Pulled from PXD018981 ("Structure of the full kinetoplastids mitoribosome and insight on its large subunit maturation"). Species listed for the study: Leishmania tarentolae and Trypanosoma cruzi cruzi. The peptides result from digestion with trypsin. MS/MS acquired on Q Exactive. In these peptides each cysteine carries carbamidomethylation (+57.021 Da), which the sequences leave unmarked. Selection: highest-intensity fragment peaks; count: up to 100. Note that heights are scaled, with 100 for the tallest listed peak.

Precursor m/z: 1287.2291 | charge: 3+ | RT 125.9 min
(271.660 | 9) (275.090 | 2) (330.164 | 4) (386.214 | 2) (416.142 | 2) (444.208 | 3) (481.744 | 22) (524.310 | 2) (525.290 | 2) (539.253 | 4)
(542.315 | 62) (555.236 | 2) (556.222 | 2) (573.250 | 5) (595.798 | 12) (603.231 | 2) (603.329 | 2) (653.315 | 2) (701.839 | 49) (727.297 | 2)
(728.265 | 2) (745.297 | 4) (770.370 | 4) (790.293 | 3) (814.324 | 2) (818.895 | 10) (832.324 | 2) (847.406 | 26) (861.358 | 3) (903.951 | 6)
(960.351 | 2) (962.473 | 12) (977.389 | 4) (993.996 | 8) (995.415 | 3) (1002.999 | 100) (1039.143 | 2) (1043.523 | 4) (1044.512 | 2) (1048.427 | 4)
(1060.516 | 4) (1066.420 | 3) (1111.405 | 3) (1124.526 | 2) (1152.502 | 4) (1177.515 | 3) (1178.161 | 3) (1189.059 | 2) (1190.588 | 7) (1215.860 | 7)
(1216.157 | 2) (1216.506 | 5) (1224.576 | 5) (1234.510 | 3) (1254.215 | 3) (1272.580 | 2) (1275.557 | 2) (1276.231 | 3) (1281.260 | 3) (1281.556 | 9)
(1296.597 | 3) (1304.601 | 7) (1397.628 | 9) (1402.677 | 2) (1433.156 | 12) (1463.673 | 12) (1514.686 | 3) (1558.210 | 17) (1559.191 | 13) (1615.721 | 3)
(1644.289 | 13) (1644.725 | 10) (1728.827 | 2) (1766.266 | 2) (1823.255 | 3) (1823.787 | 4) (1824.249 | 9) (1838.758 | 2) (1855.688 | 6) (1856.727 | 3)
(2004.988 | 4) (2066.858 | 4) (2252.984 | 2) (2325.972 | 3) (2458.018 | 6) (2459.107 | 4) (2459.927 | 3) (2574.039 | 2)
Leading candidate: TLDNEGDSYAWCAEQDPTLGPHPDLDASFDPNRR - 99%
Modifications: only the fixed ones; Calculated monoisotopic mass: 3858.6816 Da; Precursor error: -4.2 ppm; Explained intensity: 76%; Cleavages seen: 25 of 33; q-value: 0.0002; Order not shown by the fragments: T1-L2, P17-T18, A27-D30, P31-R34
Peak assignments:
y4++ 271.66
b3+ 330.16
int(DNEG) 416.14
b4+ 444.21
y8++ 481.74
y4-NH3+ 525.29
y9++ 539.25
y4+ 542.32
b5-H2O+ 555.24
b5-NH3+ 556.22
b5+ 573.25
y10++ 595.80
int(PTLGPH) 603.33
y11++ 653.32
y12++ 701.84
b7-H2O+ 727.30
b7-NH3+ 728.27
b7+ 745.30
y13++ 770.37
b8-H2O+ 814.32
y14++ 818.90
b8+ 832.32
y15++ 847.41
y16++ 903.95
y8+ 962.47
b9-H2O+ 977.39
y18-H2O++ 994.00
y18++ 1003.00
b10-H2O+ 1048.43
y19++ 1060.52
b10+ 1066.42
y20++ 1124.53
y31+++ 1177.52
y21++ 1189.06
y10+ 1190.59
y32+++ 1215.86
y22++ 1224.58
b11-H2O+ 1234.51
precursor-NH3+++ 1281.56
y23++ 1304.60
y24++ 1397.63
y12+ 1402.68
y25++ 1433.16
y26++ 1514.69
y27++ 1558.21
y28++ 1615.72
y32++ 1823.26
b16+ 1855.69
y18+ 2004.99
b22+ 2458.02